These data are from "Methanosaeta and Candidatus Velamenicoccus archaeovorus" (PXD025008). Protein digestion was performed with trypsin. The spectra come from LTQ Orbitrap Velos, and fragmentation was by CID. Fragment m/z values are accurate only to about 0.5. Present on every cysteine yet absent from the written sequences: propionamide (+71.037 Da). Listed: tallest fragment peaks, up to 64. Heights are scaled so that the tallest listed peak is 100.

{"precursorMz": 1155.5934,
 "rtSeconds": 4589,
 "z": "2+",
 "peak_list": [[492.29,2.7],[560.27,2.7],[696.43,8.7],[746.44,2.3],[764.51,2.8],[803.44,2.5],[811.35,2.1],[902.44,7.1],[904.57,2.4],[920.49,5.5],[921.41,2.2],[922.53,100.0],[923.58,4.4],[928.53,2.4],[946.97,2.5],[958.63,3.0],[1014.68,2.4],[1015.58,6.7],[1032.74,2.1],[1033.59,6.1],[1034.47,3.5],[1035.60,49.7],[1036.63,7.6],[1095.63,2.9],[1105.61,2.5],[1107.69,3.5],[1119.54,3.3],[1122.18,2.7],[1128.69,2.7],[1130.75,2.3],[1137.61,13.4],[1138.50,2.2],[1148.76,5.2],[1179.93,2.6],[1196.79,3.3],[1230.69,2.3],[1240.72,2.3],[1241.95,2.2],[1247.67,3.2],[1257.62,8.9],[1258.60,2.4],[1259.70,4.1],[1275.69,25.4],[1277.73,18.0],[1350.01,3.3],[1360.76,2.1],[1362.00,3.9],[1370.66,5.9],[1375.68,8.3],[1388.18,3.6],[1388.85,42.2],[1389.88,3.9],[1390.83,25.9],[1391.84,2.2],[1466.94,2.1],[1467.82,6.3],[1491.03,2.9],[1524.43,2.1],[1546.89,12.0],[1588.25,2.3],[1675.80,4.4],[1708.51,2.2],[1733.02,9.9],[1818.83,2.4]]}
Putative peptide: EGLMFGEGVLEILPEGFGFLR (confidence 0.99)
Modifications: none | Elemental formula: C108H164N24O30S | Precursor mass error: -1.9 ppm | Explained intensity: 81% | Order not shown by the fragments: E1-F5, G6-E7, G8-V9, P14-E15, G16-F17, G18-R21
Annotated peaks:
922.53  y_8
1035.60  y_9
1388.85  b_13
1390.83  y_12
1275.69  b_12
1277.73  y_11
1546.89  y_14
1733.02  y_16
1257.62  b_12-H2O
696.43  y_6
1036.63  y_9 iso1
902.44  b_9-H2O
1015.58  b_10-H2O
1467.82  b_14-H2O
1033.59  b_10
1370.66  b_13-H2O
920.49  b_9
1148.76  y_10
923.58  y_8 iso1
1259.70  y_11-H2O
1389.88  b_13 iso1
1034.47  b_10 iso1
1247.67  a_12
764.51  b_7
560.27  b_5-H2O
492.29  y_4
803.44  b_8-H2O
1258.60  b_12-H2O iso1
904.57  y_8-H2O
1818.83  b_17
746.44  b_7-H2O
1130.75  y_10-H2O
921.41  b_9 iso1
1391.84  y_12 iso1
1360.76  a_13